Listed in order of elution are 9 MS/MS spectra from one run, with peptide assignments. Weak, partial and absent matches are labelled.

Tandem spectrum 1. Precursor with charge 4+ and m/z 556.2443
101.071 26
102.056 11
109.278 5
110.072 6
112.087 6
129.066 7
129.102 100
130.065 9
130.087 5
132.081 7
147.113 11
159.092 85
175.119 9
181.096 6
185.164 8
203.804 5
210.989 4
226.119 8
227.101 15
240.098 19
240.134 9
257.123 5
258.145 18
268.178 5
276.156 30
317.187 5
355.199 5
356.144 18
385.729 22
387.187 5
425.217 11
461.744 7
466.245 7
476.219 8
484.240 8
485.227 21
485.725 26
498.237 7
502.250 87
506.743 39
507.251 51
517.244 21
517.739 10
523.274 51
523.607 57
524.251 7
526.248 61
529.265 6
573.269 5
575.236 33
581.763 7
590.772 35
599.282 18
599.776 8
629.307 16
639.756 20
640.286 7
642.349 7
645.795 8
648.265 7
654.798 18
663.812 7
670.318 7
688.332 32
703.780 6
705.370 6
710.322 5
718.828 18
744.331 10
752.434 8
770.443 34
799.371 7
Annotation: y1 = 147.113 | y2 = 276.156 | y4 = 502.250 | y5 = 688.332 | b10++ = 575.236 | b11++ = 639.756 | b12++ = 703.780 | y1-H2O = 129.102 | y1-NH3 = 130.087 | y2-H2O = 258.145 | y3-H2O = 387.187 | y4-H2O = 484.240 | y4-NH3 = 485.227 | y5-H2O = 670.318 | y6-NH3 = 799.371 | b2-NH3 = 268.178 | b6-H2O++ = 317.187 | b8-H3PO4++ = 425.217 | b10-H3PO4++ = 526.248 | b11-H3PO4++ = 590.772 | b12-H3PO4++ = 654.798 | b13-H3PO4++ = 718.828 | PE internal = 227.101 | QQ internal = 257.123 | PEE internal = 356.144 | Q immonium = 101.071 | E immonium = 102.056 | H immonium = 110.072 | R-NH3 immonium = 112.087 | W immonium = 159.092
Peptide matches:
#1 KRGHTAS(+79.97)ESDEQQWPEEK, 45%
#2 KRGHT(+79.97)ASESDEQQWPEEK, 40%
#3 KRGHTASES(+79.97)DEQQWPEEK, 5%
The doubt is over which residue is modified.

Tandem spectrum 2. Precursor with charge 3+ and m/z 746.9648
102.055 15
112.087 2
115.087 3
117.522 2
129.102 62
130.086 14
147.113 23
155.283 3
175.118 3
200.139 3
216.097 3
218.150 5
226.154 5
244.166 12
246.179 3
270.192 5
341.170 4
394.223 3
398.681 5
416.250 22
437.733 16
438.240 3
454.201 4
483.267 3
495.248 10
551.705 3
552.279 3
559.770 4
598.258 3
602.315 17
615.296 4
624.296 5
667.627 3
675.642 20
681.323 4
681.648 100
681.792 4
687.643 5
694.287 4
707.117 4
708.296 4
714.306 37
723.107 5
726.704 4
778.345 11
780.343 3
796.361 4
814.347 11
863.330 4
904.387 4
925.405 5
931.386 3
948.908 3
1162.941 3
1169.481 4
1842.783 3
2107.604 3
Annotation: y1 = 147.113 | y2 = 218.150 | y4 = 416.250 | y6 = 602.315 | y8++ = 394.223 | y9++ = 437.733 | y10++ = 495.248 | y11++ = 559.770 | y12++ = 624.296 | b2 = 270.192 | y1-H2O = 129.102 | y1-NH3 = 130.086 | y2-H2O = 200.139 | y12-H2O++ = 615.296 | b5-H3PO4 = 483.267 | b16-H3PO4++ = 863.330 | precursor-H3PO4+++ = 714.306 | E immonium = 102.055 | R-NH3 immonium = 112.087
Peptide matches:
#1 RLSGS(+79.97)S(+79.97)EDEEDSGKGEPTAK, 50%
#2 RLS(+79.97)GSS(+79.97)EDEEDSGKGEPTAK, 45%
The doubt is over which residue is modified.

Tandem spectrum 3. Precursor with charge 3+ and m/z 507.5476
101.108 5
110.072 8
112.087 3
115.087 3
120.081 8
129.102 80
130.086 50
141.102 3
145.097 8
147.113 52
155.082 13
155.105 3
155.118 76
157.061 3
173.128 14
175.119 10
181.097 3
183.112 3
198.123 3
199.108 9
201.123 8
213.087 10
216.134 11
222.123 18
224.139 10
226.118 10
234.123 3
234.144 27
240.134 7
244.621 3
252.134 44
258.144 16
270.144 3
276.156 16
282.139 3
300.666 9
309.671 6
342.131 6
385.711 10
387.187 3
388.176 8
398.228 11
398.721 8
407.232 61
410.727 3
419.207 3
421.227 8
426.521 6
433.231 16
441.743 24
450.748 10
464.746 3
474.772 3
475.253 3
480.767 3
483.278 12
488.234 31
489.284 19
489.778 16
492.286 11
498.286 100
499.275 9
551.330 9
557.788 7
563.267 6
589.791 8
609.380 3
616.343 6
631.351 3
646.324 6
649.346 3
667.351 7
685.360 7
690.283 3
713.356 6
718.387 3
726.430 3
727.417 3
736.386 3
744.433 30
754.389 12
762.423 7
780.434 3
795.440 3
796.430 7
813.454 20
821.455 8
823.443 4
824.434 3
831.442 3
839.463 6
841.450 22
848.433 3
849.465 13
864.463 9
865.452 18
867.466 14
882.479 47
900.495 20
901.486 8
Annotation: y1 = 147.113 | y2 = 276.156 | y4 = 488.234 | y4++ = 244.621 | y1-H2O = 129.102 | y1-NH3 = 130.086 | y2-H2O = 258.144 | K immonium = 101.108 | R-NH3 immonium = 112.087 | F immonium = 120.081
Peptide matches:
#1 VSRSS(+79.97)FSSDPDEK, 30%
#2 VSRSSFS(+79.97)SDPDEK, 25%
#3 VSRS(+79.97)SFSSDPDEK, 20%
#4 VS(+79.97)RSSFSSDPDEK, 10%
#5 none of these, 15%
The doubt is over which residue is modified.

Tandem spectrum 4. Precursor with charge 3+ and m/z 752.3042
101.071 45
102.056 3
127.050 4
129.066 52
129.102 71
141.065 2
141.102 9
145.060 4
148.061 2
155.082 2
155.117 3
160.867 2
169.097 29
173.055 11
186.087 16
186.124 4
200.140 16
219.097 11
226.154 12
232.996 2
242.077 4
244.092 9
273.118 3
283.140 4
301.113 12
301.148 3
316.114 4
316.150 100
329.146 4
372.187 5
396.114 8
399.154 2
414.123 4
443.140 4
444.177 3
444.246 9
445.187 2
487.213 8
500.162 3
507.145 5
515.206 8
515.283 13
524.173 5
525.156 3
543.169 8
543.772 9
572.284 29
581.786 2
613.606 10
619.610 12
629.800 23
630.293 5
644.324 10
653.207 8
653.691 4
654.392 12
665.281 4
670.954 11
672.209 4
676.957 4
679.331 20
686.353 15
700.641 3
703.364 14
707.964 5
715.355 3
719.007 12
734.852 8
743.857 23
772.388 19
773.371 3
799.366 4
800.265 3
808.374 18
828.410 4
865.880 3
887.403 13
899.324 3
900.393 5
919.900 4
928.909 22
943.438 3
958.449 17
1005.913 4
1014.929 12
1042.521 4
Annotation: y1 = 148.061 | y2 = 219.097 | y3 = 316.150 | y4 = 444.246 | y5 = 515.283 | y6 = 644.324 | y7 = 715.355 | y8 = 772.388 | y9 = 887.403 | y10 = 958.449 | y11++ = 543.772 | y12++ = 572.284 | y13++ = 629.800 | y14++ = 679.331 | y15++ = 743.857 | y16++ = 808.374 | y17++ = 865.880 | b2 = 129.066 | b3 = 186.087 | b4 = 301.113 | y15-H2O++ = 734.852 | y16-H2O++ = 799.366 | y18-H3PO4++ = 900.393 | y19-H3PO4++ = 928.909 | y21-H3PO4++ = 1014.929 | b9-H3PO4 = 800.265 | b10-H3PO4 = 899.324 | a2 = 101.071 | a4 = 273.118 | PA-CO internal = 141.102 | GD-CO internal = 145.060 | PA internal = 169.097 | GD internal = 173.055 | GK internal = 186.124 | KA internal = 200.140 | KP internal = 226.154 | AGD internal = 244.092 | DGK internal = 301.148 | GAEA internal = 329.146 | DGKA internal = 372.187 | E immonium = 102.056
Peptide matches:
#1 GAGDGS(+79.97)DEEVDGKADGAEAKPAE, 99%
Mods: phosphorylation on S6 | Intensity explained: 67% | Order taken from the database: G1-A2, G5-S6

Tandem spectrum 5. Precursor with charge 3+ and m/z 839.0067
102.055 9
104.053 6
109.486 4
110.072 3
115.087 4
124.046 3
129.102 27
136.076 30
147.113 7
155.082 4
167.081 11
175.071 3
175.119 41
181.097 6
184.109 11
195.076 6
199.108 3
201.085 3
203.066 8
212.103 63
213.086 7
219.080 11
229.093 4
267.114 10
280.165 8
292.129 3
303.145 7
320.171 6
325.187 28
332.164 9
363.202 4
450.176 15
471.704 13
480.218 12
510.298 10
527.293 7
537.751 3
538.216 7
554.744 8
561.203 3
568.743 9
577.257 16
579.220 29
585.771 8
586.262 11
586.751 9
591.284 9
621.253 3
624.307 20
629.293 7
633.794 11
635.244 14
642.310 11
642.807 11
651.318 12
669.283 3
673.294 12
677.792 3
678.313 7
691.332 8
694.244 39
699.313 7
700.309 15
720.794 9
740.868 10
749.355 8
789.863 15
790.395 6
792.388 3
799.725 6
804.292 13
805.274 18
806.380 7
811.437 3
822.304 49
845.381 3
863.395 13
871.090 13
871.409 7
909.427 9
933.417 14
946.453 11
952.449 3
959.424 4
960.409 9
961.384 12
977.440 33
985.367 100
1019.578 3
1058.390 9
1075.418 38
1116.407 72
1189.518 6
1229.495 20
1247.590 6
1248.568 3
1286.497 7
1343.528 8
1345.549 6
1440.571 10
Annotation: y1 = 175.119 | y3 = 450.176 | y4 = 579.220 | y5 = 694.244 | y6 = 822.304 | y7 = 985.367 | y8 = 1116.407 | y9 = 1229.495 | y10 = 1343.528 | y11 = 1440.571 | y11++ = 720.794 | b2 = 320.171 | b8 = 961.384 | b9 = 1075.418 | b9++ = 538.216 | b10++ = 586.751 | b11 = 1286.497 | b12++ = 700.309 | y4-H2O = 561.203 | y6-H2O = 804.292 | y6-NH3 = 805.274 | b2-NH3 = 303.145 | b5-H3PO4 = 591.284 | b6-H3PO4 = 678.313 | b7-H3PO4 = 749.355 | b8-H3PO4 = 863.395 | b9-H3PO4 = 977.440 | b9-NH3 = 1058.390 | b10-H3PO4++ = 537.751 | b11-NH3++ = 635.244 | b12-H3PO4++ = 651.318 | NP-CO internal = 184.109 | NP internal = 212.103 | NN internal = 229.093 | YQ internal = 292.129 | PNL internal = 325.187 | E immonium = 102.055 | M immonium = 104.053 | Y immonium = 136.076
Peptide matches:
#1 YRTTS(+79.97)SANNPNLMYQDEC(+57.02)DR, 30%
#2 YRTTSS(+79.97)ANNPNLMYQDEC(+57.02)DR, 30%
#3 YRT(+79.97)TSSANNPNLMYQDEC(+57.02)DR, 20%
#4 YRTT(+79.97)SSANNPNLMYQDEC(+57.02)DR, 20%
The doubt is over which residue is modified.

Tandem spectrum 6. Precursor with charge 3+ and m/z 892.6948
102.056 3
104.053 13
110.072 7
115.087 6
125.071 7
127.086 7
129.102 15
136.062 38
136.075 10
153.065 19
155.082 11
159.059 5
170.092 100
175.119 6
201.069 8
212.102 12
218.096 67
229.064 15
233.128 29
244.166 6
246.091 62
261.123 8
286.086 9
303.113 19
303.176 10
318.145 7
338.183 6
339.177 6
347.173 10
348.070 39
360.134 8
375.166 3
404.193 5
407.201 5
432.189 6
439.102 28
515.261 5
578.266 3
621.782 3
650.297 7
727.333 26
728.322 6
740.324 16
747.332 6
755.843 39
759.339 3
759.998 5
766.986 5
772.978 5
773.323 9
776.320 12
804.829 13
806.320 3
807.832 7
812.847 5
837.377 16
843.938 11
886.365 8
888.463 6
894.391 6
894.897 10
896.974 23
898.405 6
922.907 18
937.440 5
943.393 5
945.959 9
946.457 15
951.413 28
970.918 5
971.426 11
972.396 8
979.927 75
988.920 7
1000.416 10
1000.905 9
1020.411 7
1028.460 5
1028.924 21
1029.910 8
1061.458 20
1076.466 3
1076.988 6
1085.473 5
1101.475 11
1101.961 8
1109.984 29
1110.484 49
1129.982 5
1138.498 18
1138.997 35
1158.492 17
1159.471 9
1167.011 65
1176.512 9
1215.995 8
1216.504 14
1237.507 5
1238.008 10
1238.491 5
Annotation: y2 = 338.183 | y16++ = 776.320 | y17++ = 804.829 | y18++ = 886.365 | y19++ = 943.393 | y21++ = 1000.416 | y22++ = 1028.924 | y26++ = 1215.995 | b2 = 246.091 | b3 = 303.113 | b4 = 360.134 | y3-H3PO4 = 407.201 | y6-H3PO4++ = 339.177 | y12-H3PO4++ = 578.266 | y13-H3PO4++ = 621.782 | y14-H3PO4++ = 650.297 | y16-H3PO4++ = 727.333 | y17-H3PO4++ = 755.843 | y18-H3PO4++ = 837.377 | y19-H3PO4++ = 894.391 | y20-H3PO4++ = 922.907 | y21-H3PO4++ = 951.413 | y22-H3PO4++ = 979.927 | y22-NH3++ = 1020.411 | y23-H3PO4++ = 1061.458 | y24-H3PO4++ = 1109.984 | y25-H3PO4++ = 1138.498 | y26-H3PO4++ = 1167.011 | b2-NH3 = 229.064 | b3-NH3 = 286.086 | a2 = 218.096 | GP-CO internal = 127.086 | GP internal = 155.082 | GGP internal = 212.102 | PY-CO internal = 233.128 | PY internal = 261.123 | GPY internal = 318.145 | GGPY internal = 375.166 | NYGP internal = 432.189 | M immonium = 104.053 | Y immonium = 136.075 | y19-H3PO4++ 13C = 894.897 | y24-H3PO4++ 13C = 1110.484 | y25-H3PO4++ 13C = 1138.997 | y26++ 13C = 1216.504
Peptide matches:
#1 NMGGPYGGGNYGPGGSGGSGGYGGRS(+79.97)RY, 90%
#2 NMGGPYGGGNYGPGGSGGS(+79.97)GGYGGRSRY, 5%
The doubt is over which residue is modified.
Mods: phosphorylation on S26 | Intensity explained: 58% | Order taken from the database: N1-M2, P5-Y6, P13-S26, R27-Y28

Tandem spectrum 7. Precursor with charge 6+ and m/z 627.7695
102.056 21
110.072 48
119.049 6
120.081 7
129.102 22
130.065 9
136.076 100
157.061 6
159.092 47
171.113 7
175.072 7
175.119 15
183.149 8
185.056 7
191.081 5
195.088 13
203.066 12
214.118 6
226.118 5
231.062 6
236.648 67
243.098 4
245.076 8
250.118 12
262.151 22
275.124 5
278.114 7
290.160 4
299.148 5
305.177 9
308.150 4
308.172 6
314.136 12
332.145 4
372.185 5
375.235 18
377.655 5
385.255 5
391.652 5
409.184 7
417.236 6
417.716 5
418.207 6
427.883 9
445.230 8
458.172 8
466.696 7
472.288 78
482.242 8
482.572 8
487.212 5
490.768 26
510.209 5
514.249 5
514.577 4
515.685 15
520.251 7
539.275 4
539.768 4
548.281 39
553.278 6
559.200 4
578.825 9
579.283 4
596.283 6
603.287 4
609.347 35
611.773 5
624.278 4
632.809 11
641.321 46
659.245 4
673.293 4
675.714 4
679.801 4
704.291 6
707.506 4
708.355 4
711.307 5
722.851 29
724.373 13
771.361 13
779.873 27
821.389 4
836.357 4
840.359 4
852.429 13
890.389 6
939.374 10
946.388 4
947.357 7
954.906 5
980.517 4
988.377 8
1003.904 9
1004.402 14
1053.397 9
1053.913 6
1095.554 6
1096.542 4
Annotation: y1 = 175.119 | y2 = 262.151 | y3 = 375.235 | y4 = 472.288 | y4++ = 236.648 | y5 = 609.347 | y5++ = 305.177 | y6 = 724.373 | y7 = 852.429 | y8++ = 490.768 | y9 = 1095.554 | y9++ = 548.281 | y10++ = 641.321 | y10+++ = 427.883 | y11++ = 722.851 | y11+++ = 482.242 | y12++ = 779.873 | y12+++ = 520.251 | y13+++ = 553.278 | y14+++ = 596.283 | b2 = 171.113 | b3 = 308.172 | b4 = 445.230 | b8++ = 458.172 | b9++ = 515.685 | b10++ = 559.200 | b17+++ = 659.245 | y7-H2O++ = 417.716 | y7-NH3++ = 418.207 | y9-H2O++ = 539.275 | y9-NH3++ = 539.768 | y10-NH3++ = 632.809 | y12-NH3++ = 771.361 | b3-H2O = 290.160 | b5-H3PO4 = 514.249 | b6-H3PO4++ = 308.150 | b7-H2O++ = 391.652 | b8-H3PO4++ = 409.184 | b9-H3PO4++ = 466.696 | b10-H3PO4++ = 510.209 | b17-H3PO4++ = 939.374 | b18-H3PO4++ = 1003.904 | a4 = 417.236 | SS-H2O internal = 157.061 | SS internal = 175.072 | SD-H2O internal = 185.056 | GH internal = 195.088 | SD internal = 203.066 | VN internal = 214.118 | DD internal = 231.062 | DE internal = 245.076 | NY-CO internal = 250.118 | HH internal = 275.124 | NY internal = 278.114 | GHH internal = 332.145 | DKQ internal = 372.185 | DKQD internal = 487.212 | E immonium = 102.056 | H immonium = 110.072 | Y immonium = 136.076 | W immonium = 159.092 | y11+++ 13C = 482.572 | b18-H3PO4++ 13C = 1004.402
Peptide matches:
#1 IGHHS(+79.97)TSDDSSAYRS(+79.97)VDEVNYWDKQDHPISR, 20%
#2 IGHHS(+79.97)TSDDSS(+79.97)AYRSVDEVNYWDKQDHPISR, 15%
#3 IGHHSTS(+79.97)DDSSAYRS(+79.97)VDEVNYWDKQDHPISR, 10%
#4 IGHHSTS(+79.97)DDSS(+79.97)AYRSVDEVNYWDKQDHPISR, 10%
#5 none of these, 45%
The doubt is over which residue is modified.

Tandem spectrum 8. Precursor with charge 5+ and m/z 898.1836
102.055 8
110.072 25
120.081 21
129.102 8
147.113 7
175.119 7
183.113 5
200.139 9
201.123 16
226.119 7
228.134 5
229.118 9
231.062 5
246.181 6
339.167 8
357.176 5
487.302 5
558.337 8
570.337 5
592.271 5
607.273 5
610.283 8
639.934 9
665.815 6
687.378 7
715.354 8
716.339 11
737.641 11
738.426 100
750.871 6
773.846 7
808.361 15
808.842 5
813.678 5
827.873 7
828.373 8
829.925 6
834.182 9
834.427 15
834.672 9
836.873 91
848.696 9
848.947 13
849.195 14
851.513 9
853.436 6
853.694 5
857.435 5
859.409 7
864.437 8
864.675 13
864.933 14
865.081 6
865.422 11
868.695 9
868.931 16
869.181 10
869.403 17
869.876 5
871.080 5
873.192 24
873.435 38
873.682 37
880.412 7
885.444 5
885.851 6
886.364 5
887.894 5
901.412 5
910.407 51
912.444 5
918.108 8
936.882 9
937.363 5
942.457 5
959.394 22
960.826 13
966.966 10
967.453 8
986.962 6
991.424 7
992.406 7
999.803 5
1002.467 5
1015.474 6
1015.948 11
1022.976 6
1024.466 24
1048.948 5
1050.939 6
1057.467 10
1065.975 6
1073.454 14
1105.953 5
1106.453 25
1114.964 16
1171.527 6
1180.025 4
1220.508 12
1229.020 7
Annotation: y1 = 175.119 | y4 = 487.302 | y5 = 558.337 | y6 = 687.378 | y12++ = 716.339 | y13++ = 773.846 | y15++ = 885.851 | y16++ = 959.394 | y16+++ = 639.934 | y17++ = 1015.948 | y18++ = 1073.454 | y22+++ = 868.695 | b2 = 228.134 | b3 = 357.176 | b19++ = 1057.467 | b20++ = 1114.964 | b22++ = 1229.020 | y14-H3PO4++ = 808.361 | y15-H3PO4++ = 836.873 | y16-H3PO4++ = 910.407 | y18-H3PO4++ = 1024.466 | b3-H2O = 339.167 | b16-NH3++ = 869.403 | b18-NH3++ = 991.424 | b19-NH3++ = 1048.948 | b20-H3PO4++ = 1065.975 | b20-H2O++ = 1105.953 | b20-NH3++ = 1106.453 | b22-H3PO4++ = 1180.025 | b22-NH3++ = 1220.508 | a2 = 200.139 | VE-CO internal = 201.123 | VE internal = 229.118 | DD internal = 231.062 | E immonium = 102.055 | F immonium = 120.081
Peptide matches:
#1 QVEPPAKKPAT(+79.97)PAEDDEDDDIDLFGS(+79.97)DNEEEDKEAAQLR, 90%
Mods: phosphorylation on T11 and phosphorylation on S26 | Intensity explained: 43% | Order taken from the database: Q1-V2, P4-E17, G25-S26, N28-K33, A36-L38

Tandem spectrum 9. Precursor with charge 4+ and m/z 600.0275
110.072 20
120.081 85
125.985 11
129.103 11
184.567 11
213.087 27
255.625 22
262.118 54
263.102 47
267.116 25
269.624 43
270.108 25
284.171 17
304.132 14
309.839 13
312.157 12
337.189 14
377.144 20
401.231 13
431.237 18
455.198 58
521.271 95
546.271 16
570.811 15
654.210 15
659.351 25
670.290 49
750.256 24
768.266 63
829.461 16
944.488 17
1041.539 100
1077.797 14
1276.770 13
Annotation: y2 = 284.171 | y3 = 431.237 | y4 = 546.271 | y5 = 659.351 | y7 = 829.461 | y8 = 944.488 | y9 = 1041.539 | y9++ = 521.271 | y10++ = 570.811 | b7 = 768.266 | y1-H2O = 129.103 | b5-H3PO4 = 455.198 | b7-H3PO4 = 670.290 | b7-H2O = 750.256 | PD internal = 213.087 | NF internal = 262.118 | FD internal = 263.102 | PDG internal = 270.108 | DVP internal = 312.157 | NFD internal = 377.144 | H immonium = 110.072 | F immonium = 120.081
Peptide matches:
#1 RGGS(+79.97)DTNLNFDVPDGILDFHK, 98%
Mods: phosphorylation on S4 | Intensity explained: 80% | Order taken from the database: R1-N7, L8-D11, G15-I16, H20-K21

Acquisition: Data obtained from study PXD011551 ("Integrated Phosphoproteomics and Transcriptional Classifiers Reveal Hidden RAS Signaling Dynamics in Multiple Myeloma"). The material is from Homo sapiens. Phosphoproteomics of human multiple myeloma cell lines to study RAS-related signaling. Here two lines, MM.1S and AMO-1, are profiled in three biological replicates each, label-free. Recorded for this sample: health: multiple myeloma; strain: MM.1S; extract: phosphopeptide enrichment (Fe3+-IMAC). Peptides were produced with trypsin as the protease. Fragmentation was carried out by HCD, with Q Exactive Plus as the instrument.